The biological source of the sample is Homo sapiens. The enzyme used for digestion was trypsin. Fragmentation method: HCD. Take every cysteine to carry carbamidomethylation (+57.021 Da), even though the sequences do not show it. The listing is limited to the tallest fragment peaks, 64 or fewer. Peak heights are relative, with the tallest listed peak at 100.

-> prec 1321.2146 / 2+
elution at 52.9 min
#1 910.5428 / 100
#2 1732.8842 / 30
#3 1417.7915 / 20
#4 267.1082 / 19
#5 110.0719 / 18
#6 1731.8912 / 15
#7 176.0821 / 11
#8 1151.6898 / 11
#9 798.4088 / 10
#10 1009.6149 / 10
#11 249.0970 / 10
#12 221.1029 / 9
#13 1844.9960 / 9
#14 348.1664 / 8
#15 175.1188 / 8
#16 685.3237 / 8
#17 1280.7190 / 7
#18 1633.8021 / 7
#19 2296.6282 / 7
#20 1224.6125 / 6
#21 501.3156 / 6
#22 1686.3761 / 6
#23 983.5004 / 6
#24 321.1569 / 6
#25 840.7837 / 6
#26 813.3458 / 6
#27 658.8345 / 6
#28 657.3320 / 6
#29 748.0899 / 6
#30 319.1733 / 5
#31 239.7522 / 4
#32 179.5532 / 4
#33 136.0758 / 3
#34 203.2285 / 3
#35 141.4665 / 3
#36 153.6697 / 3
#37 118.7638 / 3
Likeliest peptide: HEVGYVLGQLQHEAAVPQLAAALAR
Estimated probability: 90%
Modifications: none
Formula: C118H189N35O34
Precursor mass error: +0.4 ppm
Matched intensity: 73%
Bonds covered: 11 of 24
Source protein: Deoxyhypusine hydroxylase (DOHH, Q9BU89)
Residues: 207-231
Protein's organism: Homo sapiens
Precursor neutral mass: 2640.415 Da
Residues the ladder does not order: H1-E2, V3-V6, G8-Q9, L10-Q11, P17-A20, A21-A24
Peaks accounted for: 910.5428 y9+, 1732.8842 b16+ isotope, 1417.7915 y14+, 267.1082 b2+, 110.0719 imm(H), 1731.8912 b16+, 1151.6898 y12+, 798.4088 b7+, 1009.6149 y10+, 249.0970 b2-H2O+, 348.1664 b3-H2O+, 175.1188 y1+, 685.3237 b6+, 1280.7190 y13+, 501.3156 y5+, 983.5004 b9+, 657.3320 a6+, 136.0758 imm(Y)